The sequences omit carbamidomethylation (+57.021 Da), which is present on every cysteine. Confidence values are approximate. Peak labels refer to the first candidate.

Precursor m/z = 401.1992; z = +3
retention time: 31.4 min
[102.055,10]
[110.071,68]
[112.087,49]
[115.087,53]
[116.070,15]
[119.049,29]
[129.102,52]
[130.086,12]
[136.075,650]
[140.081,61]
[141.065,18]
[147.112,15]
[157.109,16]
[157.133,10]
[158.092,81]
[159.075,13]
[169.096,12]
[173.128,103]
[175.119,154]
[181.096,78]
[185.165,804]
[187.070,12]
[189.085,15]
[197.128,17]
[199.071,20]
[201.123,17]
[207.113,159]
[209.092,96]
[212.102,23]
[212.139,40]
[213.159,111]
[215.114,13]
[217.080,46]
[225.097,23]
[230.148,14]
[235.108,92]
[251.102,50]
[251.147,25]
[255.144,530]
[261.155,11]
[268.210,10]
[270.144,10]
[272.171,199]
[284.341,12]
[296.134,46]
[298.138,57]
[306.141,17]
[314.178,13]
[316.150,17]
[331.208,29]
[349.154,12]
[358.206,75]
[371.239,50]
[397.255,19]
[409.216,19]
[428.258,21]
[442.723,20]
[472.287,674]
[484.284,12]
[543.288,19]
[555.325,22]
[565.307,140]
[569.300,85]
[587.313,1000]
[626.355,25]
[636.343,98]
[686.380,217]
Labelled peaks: 147.11 is y1 +K; 397.26 is y3 +HL; 484.28 is y4 +S; 555.33 is y5 +A; 626.36 is y6 +A; 298.14 is b3 +EPA; 129.10 is y1-H2O; 130.09 is y1-NH3; 209.09 is b2-H2O; 102.06 is a1; 270.14 is a3; 110.07 is imm. H; 136.08 is imm. Y
Candidate peptides:
  EPADYAASHLK - 98%
Backbone bonds with an ion: 6 of 10 | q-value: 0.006 | Order not shown by the fragments: E1-A3, D4-Y5, H9-L10
Probable second peptide in the scan: LVDTVPR, charge 2, m/z 400.24; its peaks: 175.12 is y1; 213.16 is b2; 272.17 is y2; 371.24 is y3; 472.29 is y4; 587.31 is y5; 686.38 is y6

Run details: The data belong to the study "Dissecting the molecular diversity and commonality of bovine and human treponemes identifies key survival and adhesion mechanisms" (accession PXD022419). Conditions of this sample: material: cell pellet. For digestion, trypsin was used. The data come from Q Exactive.